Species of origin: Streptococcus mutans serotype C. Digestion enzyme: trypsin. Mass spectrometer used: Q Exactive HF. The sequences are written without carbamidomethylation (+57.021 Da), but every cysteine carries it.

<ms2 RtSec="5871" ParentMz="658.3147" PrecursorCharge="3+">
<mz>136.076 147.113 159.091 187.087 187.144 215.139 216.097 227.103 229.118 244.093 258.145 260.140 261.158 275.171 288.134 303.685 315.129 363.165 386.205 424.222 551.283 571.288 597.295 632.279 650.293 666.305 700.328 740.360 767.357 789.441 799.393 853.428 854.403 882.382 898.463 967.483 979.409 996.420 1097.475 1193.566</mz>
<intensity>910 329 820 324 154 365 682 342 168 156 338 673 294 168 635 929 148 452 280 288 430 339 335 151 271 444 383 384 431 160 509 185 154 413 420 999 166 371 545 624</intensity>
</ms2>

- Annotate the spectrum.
  147.113 [y1] | 275.171 [y2] | 551.283 [y4] | 666.305 [y5] | 767.357 [y6] | 882.382 [y7] | 996.420 [y8] | 1097.475 [y9] | 288.134 [b2] | 650.293 [b5] | 258.145 [y2-NH3] | 386.205 [y3-H2O] | 632.279 [b5-H2O] | 260.140 [a2] | 363.165 [internal-SQF] | 159.091 [imm. W]

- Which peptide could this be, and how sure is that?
  1. TWSQFILTNDTDFEQK (confidence 99%)

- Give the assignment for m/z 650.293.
  The peak at m/z 650.293 is the ion b5, which here means the first 5 residues (TWSQF), charge 1+.

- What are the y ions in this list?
  y1, y2, y4, y5, y6, y7, y8 and y9.

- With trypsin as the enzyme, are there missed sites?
  No missed cleavages.

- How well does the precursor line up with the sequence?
  The theoretical value, m/z 658.3144, yields a relative error of +0.4 ppm.